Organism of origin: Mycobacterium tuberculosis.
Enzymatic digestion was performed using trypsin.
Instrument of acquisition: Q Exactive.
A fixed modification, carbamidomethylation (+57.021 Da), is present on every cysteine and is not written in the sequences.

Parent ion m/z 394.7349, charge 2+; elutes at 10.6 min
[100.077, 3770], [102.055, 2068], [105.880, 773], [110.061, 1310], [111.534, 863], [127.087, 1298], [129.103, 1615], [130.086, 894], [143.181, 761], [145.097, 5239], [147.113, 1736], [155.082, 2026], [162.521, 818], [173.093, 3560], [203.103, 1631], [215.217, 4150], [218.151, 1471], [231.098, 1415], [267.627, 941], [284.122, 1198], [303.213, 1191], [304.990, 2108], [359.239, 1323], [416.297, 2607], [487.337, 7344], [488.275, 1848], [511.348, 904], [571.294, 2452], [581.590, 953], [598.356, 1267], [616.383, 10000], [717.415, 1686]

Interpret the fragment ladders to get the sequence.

With m/z 394.7349 and charge 2+, the precursor has a neutral mass of 787.455 Da.

y ions: C-terminus first, starting mass water plus a proton (19.018):
y1 147.113: +128.095 = K
y2 303.213: +156.100 = R
y3 416.297: +113.084 = L/I
y4 487.337: +71.040 = A
y5 616.383: +129.046 = E
y6 717.415: +101.032 = T
The gap from the last y ion to the whole peptide (MH+) is 71.05, which corresponds to A

Peptide matched to the spectrum: ATEAIRK, computed mass 787.455 Da. Telling L from I takes more than these masses.

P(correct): 98%
Fragment assignments: 147.113 [y(1)], 303.213 [y(2)], 416.297 [y(3)], 487.337 [y(4)], 616.383 [y(5)], 717.415 [y(6)], 173.093 [b(2)], 129.103 [y(1)-18], 130.086 [y(1)-17], 598.356 [y(5)-18], 155.082 [b(2)-18], 284.122 [b(3)-18], 145.097 [a(2)], 203.103 [TE-28 internal], 231.098 [TE internal], 102.055 [Imm-E]